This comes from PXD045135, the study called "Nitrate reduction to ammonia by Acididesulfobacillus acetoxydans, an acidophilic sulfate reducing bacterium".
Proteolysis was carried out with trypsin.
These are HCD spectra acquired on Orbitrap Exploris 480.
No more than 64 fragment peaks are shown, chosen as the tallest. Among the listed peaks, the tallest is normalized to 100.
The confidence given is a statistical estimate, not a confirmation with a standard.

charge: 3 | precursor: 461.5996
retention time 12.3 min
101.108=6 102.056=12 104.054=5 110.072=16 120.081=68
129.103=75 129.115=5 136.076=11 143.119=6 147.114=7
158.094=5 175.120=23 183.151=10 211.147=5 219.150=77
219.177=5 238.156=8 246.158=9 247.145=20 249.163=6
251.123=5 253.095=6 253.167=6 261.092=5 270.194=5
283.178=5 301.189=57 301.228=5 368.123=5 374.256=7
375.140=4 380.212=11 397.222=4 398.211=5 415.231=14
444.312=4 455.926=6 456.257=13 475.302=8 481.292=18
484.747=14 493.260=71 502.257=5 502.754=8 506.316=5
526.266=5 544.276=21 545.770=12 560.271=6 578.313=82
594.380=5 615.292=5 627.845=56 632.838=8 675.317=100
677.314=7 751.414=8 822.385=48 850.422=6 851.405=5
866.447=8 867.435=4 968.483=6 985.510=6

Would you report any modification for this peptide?
No, there is none to report.

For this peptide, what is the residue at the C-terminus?
Arginine, i.e. R.

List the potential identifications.
KVGIPEAEDRIR - very high, 99%

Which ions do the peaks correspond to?
a1 101.108
Imm-E 102.056
Imm-R 129.115
y1-NH3 158.094
y1 175.120
b2-NH3 211.147
y2-H2O 270.194
y6²⁺ 380.212
y3 444.312
precursor-NH3³⁺ 455.926
y8-NH3²⁺ 484.747
y8²⁺ 493.260
y10²⁺ 578.313
y11²⁺ 627.845
y8-NH3 968.483
y8 985.510
Probably mixed in: VFMENPGK (2+), giving y1 147.114, b2 247.145, y3 301.189, y4 415.231, y5 544.276, y6 675.317, y7 822.385